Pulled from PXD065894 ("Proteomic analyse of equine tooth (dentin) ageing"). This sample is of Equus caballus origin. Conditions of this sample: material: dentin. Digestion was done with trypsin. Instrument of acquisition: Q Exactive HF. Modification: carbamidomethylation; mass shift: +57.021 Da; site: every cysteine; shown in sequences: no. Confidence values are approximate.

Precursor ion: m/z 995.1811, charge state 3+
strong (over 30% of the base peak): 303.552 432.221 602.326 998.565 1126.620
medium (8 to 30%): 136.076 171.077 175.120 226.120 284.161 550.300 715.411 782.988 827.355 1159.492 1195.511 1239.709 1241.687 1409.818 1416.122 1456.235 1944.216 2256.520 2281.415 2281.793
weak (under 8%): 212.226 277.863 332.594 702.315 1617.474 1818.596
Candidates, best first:
1. GPSGEP(ox)GTAGPP(ox)GTPGPQGLLGAP(ox)GILGLP(ox)GSR | 0.15
2. GP(ox)SGEPGTAGPP(ox)GTPGPQGLLGAP(ox)GILGLP(ox)GSR | 0.10
3. GPSGEP(ox)GTAGPPGTP(ox)GPQGLLGAP(ox)GILGLP(ox)GSR | 0.05
Positional isomers that this scan does not fully resolve.
What each peak is (first sequence): 175.12 is y1 | 432.22 is y4 | 602.33 is y6 | 715.41 is y7 | 998.57 is y10 | 1126.62 is y12 | 1239.71 is y13 | 1409.82 is y15 | 827.36 is b10 | 171.08 is internal P(ox)G | 226.12 is internal PQ | 284.16 is internal P(ox)GI | 550.30 is internal PGPQGL